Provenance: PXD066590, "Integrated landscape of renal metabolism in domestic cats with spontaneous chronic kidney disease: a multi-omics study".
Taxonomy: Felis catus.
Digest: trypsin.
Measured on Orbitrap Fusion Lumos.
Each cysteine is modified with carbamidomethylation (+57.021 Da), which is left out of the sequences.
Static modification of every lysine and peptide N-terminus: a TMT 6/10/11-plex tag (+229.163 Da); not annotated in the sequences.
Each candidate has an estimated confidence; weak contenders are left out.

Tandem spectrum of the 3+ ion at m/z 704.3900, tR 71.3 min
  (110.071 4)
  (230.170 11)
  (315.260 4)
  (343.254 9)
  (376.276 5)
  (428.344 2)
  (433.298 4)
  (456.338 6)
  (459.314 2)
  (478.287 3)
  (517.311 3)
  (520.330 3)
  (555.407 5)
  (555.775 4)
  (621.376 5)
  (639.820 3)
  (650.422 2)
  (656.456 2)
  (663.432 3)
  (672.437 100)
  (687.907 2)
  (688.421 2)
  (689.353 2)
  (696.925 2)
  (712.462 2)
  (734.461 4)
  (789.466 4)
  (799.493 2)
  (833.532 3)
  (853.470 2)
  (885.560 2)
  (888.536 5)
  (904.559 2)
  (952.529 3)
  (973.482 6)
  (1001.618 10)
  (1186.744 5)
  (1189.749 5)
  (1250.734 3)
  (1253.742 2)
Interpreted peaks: y1 +K (376.276), y2 +G (433.298), y3 +S (520.330), y4 +T (621.376), y5 +L (734.461), y6 +V (833.532), y7 +A (904.559), y8 +P (1001.618), b2 +TF (478.287), b7 (973.482), b8²⁺ +H (555.775), b10²⁺ +PA (639.820), b11²⁺ +V (689.353), H immonium (110.071), whole tag (230.170)
First choice: TFPEPGDHPAVLTSGK
Assignment confidence: 0.99
PTMs: only the fixed ones
Calculated monoisotopic mass: 2110.1464 Da
Mass error: +0.8 ppm
Matched intensity: 27%
Cleavages seen: 10 of 15
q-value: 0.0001
Species: Felis catus